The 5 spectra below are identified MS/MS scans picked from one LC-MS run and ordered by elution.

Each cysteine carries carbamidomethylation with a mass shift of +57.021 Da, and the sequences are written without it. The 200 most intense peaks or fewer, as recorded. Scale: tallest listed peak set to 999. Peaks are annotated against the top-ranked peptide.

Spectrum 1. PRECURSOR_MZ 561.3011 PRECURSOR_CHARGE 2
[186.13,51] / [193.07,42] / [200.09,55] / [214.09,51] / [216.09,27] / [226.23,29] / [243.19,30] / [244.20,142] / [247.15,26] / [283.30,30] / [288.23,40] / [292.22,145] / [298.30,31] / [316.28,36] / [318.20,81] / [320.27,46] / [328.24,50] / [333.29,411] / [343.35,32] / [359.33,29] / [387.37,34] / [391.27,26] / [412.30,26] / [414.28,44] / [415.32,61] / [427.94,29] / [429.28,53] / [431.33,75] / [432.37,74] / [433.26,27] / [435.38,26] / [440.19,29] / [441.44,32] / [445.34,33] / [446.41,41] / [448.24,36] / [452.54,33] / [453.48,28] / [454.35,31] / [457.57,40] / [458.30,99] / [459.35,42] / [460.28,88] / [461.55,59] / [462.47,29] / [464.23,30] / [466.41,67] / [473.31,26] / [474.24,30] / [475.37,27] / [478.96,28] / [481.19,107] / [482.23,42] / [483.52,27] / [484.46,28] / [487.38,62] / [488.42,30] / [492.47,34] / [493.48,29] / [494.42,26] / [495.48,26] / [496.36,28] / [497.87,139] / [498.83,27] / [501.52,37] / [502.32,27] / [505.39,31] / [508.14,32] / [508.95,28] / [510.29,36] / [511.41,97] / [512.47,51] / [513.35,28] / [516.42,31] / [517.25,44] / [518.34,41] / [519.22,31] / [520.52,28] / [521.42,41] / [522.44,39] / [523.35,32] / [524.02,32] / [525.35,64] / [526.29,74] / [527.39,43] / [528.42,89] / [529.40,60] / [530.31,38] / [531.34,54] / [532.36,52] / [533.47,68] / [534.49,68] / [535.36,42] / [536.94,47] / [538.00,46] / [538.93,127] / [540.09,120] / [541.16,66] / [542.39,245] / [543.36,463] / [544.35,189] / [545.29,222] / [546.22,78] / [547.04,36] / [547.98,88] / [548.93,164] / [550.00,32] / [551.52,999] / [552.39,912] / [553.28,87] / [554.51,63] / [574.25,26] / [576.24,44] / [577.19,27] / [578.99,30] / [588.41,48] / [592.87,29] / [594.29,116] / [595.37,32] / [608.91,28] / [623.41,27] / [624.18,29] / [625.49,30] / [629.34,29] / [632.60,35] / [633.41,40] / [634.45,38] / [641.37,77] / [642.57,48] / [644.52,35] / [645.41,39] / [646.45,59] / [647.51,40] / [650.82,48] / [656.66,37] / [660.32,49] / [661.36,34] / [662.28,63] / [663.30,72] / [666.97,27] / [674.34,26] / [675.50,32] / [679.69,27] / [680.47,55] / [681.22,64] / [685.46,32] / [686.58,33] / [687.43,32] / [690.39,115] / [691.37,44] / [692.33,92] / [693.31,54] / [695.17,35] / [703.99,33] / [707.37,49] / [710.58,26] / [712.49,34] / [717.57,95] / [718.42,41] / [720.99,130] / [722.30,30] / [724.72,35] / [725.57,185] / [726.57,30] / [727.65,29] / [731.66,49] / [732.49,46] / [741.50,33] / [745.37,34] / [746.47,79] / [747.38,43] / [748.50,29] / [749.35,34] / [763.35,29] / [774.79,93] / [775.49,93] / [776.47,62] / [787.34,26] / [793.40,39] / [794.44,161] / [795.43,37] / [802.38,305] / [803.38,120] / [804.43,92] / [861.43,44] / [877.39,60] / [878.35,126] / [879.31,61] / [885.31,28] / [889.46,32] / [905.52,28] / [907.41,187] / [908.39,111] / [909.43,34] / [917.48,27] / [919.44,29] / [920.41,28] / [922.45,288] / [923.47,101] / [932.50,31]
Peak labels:
  922.45 y8
  794.44 y7
  594.29 y5
  690.39 y6-NH3
  481.19 y4
  923.47 y8+i
  528.42 b5
  318.20 y3
  641.37 b6
  200.09 b2
  691.37 y6-NH3+i
  861.43 b8
  482.23 y4+i
  795.43 y7+i
  595.37 y5+i
What it could be:
#1 AQQSLLYGNK - 0.99
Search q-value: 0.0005
Residues whose order the peaks leave open: A1-Q2, S4-L5, N9-K10

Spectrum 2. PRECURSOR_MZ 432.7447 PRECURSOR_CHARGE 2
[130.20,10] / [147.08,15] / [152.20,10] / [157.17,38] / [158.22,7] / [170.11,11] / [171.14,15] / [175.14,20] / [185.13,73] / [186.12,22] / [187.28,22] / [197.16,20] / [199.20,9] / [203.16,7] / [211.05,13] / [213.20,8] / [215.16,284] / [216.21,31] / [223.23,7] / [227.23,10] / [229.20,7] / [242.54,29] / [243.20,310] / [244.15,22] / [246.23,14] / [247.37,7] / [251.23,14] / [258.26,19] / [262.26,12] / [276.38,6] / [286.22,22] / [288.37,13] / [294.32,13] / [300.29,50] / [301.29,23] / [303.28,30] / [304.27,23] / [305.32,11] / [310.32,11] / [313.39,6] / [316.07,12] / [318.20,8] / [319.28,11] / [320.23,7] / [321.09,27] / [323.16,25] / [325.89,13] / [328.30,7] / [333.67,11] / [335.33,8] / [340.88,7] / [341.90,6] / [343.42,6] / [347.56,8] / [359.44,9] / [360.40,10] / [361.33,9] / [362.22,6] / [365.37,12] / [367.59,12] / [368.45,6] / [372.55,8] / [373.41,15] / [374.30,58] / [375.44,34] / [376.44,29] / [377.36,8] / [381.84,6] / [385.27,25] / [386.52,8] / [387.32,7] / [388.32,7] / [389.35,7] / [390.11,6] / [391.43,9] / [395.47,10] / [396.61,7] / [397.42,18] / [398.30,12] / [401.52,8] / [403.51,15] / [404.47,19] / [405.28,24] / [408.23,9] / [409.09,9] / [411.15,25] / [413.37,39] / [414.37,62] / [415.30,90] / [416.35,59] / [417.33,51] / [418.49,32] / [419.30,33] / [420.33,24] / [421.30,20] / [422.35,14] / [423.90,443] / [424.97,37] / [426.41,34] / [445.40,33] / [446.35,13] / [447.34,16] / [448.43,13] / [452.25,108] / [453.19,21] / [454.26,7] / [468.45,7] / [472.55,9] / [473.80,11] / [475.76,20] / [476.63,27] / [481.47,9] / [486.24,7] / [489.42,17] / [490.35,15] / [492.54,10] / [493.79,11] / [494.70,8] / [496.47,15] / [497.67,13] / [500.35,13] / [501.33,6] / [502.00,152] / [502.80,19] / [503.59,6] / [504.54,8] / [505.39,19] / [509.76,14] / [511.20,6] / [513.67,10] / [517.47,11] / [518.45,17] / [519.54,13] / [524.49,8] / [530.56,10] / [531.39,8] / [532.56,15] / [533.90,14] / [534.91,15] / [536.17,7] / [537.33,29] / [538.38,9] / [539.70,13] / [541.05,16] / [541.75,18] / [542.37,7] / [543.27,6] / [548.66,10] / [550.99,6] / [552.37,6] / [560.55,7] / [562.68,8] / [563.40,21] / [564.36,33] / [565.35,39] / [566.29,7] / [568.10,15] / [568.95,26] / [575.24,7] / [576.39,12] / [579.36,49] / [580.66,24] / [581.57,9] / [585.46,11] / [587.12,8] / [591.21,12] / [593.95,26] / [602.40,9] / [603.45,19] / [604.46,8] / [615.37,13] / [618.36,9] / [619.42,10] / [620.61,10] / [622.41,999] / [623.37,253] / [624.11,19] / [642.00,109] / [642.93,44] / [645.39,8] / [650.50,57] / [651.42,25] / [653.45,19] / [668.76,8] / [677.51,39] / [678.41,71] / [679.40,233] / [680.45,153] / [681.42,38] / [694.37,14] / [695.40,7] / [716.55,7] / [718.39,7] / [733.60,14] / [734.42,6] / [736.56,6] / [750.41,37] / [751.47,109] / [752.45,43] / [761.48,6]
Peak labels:
  622.41 y6
  423.90 precursor-H2O²⁺
  243.20 b2
  215.16 a2
  623.37 y6+i
  751.47 y7
  452.25 y4
  300.29 b3
  752.45 y7+i
  565.35 y5
  413.37 b4
  453.19 y4+i
  566.29 y5+i
What it could be:
#1 LEGLSAFK - 0.99
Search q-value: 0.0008
Residues whose order the peaks leave open: S5-K8

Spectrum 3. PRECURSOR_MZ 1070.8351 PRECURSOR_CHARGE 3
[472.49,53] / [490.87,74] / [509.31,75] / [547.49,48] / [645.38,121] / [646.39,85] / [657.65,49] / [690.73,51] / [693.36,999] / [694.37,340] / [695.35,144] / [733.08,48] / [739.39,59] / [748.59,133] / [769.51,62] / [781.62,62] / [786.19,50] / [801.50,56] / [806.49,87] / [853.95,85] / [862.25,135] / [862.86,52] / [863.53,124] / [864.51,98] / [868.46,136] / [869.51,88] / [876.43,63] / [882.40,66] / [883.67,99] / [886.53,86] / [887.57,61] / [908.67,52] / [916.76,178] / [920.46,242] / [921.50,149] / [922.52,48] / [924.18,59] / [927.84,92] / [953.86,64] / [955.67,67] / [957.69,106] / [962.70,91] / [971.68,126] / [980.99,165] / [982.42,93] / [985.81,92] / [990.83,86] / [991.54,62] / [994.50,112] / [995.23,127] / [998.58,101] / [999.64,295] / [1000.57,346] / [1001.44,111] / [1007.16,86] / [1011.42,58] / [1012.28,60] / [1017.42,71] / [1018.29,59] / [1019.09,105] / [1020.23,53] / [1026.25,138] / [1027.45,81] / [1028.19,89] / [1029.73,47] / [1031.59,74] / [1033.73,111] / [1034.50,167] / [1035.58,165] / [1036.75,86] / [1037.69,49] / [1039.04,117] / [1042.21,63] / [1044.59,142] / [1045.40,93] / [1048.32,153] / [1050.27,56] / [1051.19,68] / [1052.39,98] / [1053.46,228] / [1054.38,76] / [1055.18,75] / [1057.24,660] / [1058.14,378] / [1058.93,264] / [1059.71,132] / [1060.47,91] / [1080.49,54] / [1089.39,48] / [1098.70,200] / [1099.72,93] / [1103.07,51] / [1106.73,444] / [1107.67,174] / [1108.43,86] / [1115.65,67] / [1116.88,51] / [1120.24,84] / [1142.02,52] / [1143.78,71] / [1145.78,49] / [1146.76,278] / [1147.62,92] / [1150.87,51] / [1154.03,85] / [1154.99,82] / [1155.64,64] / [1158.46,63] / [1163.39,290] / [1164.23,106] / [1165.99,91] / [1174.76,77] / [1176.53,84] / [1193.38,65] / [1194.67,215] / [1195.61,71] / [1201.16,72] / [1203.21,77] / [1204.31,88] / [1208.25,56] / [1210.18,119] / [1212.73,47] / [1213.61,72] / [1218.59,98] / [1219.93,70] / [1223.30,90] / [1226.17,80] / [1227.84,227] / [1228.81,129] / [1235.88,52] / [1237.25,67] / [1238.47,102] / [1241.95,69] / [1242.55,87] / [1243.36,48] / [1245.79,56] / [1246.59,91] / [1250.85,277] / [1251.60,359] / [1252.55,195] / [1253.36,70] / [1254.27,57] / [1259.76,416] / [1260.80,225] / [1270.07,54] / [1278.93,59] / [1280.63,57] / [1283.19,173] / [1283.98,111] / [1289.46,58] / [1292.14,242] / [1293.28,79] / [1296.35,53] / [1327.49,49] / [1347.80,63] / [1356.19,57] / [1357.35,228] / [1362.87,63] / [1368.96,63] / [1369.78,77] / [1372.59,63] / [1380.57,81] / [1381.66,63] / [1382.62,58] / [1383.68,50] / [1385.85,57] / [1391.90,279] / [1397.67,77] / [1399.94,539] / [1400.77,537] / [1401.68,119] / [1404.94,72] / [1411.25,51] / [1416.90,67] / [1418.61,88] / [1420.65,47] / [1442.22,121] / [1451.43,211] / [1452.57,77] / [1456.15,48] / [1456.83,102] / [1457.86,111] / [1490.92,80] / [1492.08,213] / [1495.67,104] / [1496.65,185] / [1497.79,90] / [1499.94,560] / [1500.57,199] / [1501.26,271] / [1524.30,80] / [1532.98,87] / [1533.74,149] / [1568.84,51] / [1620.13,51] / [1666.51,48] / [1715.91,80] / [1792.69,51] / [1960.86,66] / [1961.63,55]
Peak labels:
  693.36 y6
  1057.24 y19²⁺
  1499.94 y27²⁺
  1399.94 y25²⁺
  1106.73 y20²⁺
  1259.76 b23²⁺
  1251.60 y12
  694.37 y6+i
  999.64 y18²⁺ or b9
  1163.39 y21²⁺
  920.46 y9
  1227.84 y22²⁺
  1194.67 y11
  1451.43 b27²⁺
  1098.70 b10
  1252.55 y12+i
  1034.50 y10
  921.50 y9+i
  868.46 b8-H2O
  862.25 y16²⁺
  748.59 y14²⁺
  863.53 y8
  1442.22 b27-H2O²⁺
  1495.67 y14
  1099.72 b10+i
  869.51 b8-H2O+i
  1532.98 b28²⁺
  806.49 y7
  886.53 b8
  1176.53 y11-H2O
  1380.57 y13
  1715.91 b15
  509.31 y4
  1213.61 b11
  1381.66 y13+i
  887.57 b8+i
  1356.19 y24²⁺
  1456.15 y26²⁺
What it could be:
#1 LVSLSEQELVDCDKVDEGCNGGLPSQAYK - 0.99
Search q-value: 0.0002
Residues whose order the peaks leave open: L1-V2, E6-Q7, C12-D13, K14-V15, P24-S25, Q26-A27

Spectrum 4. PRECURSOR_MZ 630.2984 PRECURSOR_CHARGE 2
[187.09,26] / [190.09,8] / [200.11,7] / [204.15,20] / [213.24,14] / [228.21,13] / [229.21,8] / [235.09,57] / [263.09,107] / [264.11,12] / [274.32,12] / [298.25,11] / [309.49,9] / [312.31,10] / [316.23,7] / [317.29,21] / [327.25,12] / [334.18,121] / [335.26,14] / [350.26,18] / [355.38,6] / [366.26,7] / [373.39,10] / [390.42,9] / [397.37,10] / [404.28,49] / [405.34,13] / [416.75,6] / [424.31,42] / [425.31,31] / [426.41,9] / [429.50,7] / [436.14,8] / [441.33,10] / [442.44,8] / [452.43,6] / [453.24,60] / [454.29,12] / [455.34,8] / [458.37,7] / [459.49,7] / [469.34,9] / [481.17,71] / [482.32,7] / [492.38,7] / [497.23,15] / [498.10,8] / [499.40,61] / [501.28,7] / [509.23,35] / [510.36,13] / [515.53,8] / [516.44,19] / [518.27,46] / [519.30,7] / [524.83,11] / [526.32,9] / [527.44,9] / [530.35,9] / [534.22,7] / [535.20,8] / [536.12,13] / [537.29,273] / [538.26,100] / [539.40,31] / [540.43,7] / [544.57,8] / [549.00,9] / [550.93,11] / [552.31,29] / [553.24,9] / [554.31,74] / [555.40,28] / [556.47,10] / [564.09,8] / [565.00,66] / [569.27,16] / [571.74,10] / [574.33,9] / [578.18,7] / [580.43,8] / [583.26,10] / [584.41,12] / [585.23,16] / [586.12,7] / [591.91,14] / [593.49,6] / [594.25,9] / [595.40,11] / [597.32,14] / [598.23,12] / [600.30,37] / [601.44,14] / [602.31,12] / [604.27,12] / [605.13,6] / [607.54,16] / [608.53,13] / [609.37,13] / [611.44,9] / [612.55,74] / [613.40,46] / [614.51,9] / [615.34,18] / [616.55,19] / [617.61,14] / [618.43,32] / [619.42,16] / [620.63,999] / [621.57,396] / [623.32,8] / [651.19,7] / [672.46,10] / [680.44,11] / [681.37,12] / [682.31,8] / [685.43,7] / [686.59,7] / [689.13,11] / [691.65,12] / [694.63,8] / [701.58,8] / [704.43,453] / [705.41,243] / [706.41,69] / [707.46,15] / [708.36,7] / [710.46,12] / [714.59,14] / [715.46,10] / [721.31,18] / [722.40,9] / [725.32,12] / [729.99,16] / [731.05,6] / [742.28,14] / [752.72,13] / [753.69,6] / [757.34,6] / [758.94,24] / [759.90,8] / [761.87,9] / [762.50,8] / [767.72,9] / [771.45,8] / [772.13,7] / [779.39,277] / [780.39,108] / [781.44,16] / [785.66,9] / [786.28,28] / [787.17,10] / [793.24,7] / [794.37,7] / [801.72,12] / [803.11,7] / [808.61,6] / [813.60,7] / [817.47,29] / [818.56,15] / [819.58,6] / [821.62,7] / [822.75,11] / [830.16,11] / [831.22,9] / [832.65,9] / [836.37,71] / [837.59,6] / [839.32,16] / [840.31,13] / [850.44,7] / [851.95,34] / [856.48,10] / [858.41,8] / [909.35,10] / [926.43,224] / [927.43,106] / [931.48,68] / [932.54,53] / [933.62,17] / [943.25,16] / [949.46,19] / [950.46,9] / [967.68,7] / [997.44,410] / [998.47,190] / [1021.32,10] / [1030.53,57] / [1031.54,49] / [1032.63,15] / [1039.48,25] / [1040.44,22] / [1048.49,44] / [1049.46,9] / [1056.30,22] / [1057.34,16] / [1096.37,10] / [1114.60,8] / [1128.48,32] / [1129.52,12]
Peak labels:
  997.44 y9
  779.39 y7
  926.43 y8
  998.47 y9+i
  334.18 b3
  780.39 y7+i
  263.09 b2
  927.43 y8+i
  481.17 b4
  499.40 y9²⁺
  453.24 a4
  235.09 a2
  404.28 y4
  518.27 y5
  600.30 a5
  1128.48 y10
  187.09 y2-NH3
  1039.48 b9-NH3
  317.29 y3
  204.15 y2
  405.34 y4+i
  1129.52 y10+i
  482.32 b4+i
  519.30 y5+i
What it could be:
#1 MMAFFNNSLGK - 0.99
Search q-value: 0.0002
Residues whose order the peaks leave open: F5-N6, G10-K11

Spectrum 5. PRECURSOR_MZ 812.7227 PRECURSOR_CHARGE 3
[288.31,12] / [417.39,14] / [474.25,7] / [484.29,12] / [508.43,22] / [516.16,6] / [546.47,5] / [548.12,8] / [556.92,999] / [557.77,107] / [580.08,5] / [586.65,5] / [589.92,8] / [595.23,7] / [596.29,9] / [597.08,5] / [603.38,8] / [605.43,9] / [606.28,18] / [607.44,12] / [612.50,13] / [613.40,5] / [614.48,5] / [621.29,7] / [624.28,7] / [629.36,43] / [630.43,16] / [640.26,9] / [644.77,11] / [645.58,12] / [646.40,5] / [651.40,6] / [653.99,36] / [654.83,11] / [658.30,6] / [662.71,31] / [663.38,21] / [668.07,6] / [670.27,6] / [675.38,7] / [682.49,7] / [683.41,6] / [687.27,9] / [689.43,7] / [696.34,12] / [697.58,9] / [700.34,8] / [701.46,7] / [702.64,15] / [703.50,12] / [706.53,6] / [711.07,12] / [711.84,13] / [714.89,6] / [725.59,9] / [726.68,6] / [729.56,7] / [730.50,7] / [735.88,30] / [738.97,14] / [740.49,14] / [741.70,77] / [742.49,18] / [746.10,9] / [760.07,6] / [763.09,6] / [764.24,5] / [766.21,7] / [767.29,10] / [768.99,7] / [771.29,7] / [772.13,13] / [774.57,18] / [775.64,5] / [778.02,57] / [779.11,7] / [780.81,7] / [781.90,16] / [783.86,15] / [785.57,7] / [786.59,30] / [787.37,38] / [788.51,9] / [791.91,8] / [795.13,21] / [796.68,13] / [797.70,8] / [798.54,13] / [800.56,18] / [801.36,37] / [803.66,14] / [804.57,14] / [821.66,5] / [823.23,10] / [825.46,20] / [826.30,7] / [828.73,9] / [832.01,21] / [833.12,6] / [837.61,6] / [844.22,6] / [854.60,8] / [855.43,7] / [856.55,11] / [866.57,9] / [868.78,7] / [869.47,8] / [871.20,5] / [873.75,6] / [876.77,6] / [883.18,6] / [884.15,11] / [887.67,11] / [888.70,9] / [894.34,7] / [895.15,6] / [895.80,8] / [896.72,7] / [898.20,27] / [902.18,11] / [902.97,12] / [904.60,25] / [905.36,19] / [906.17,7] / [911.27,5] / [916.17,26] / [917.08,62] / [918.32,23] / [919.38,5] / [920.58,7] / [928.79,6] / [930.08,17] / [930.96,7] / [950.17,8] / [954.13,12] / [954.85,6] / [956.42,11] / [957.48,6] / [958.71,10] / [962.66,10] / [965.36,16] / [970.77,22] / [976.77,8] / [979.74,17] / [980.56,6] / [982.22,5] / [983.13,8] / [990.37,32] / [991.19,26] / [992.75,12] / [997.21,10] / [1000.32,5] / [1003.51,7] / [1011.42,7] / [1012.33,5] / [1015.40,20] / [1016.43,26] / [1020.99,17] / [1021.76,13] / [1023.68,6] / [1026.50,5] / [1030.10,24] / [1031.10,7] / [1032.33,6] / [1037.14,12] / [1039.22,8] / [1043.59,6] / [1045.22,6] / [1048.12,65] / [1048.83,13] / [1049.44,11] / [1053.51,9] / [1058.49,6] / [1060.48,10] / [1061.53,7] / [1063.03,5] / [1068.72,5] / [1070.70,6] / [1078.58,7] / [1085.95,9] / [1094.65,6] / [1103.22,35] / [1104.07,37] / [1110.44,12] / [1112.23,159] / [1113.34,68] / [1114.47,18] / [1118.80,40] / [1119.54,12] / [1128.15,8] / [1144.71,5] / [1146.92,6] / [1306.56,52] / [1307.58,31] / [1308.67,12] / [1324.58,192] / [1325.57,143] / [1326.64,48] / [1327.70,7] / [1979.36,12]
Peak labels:
  556.92 y10²⁺
  1324.58 b11
  1325.57 b11+i
  1306.56 b11-H2O
  629.36 y5
  787.37 y7
  1307.58 b11-H2O+i
  662.71 b11²⁺
  898.20 y16²⁺
  904.60 b16²⁺
  1030.10 y18²⁺
  508.43 y9²⁺
  825.46 b14²⁺
  1015.40 y9
  630.43 y5+i
  788.51 y7+i
What it could be:
#1 ETFTYSMLHLTPPMSAPDELR - 0.99
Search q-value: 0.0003
Residues whose order the peaks leave open: E1-F3, T4-Y5, S6-T11, P13-M14, S15-A16, P17-R21

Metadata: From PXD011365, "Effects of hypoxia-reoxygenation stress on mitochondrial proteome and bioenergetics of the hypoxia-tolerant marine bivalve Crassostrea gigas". This sample is of Magallana gigas origin. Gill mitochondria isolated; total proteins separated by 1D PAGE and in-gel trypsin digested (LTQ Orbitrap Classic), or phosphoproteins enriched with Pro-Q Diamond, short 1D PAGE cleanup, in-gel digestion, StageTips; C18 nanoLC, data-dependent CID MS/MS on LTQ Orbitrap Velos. Conditions of this sample: material: gill mitochondria; extract: phosphoprotein-enriched mitochondrial proteins. The proteins had been digested by trypsin. Fragmentation | CID. MS2 resolution: low (0.5 m/z tolerance).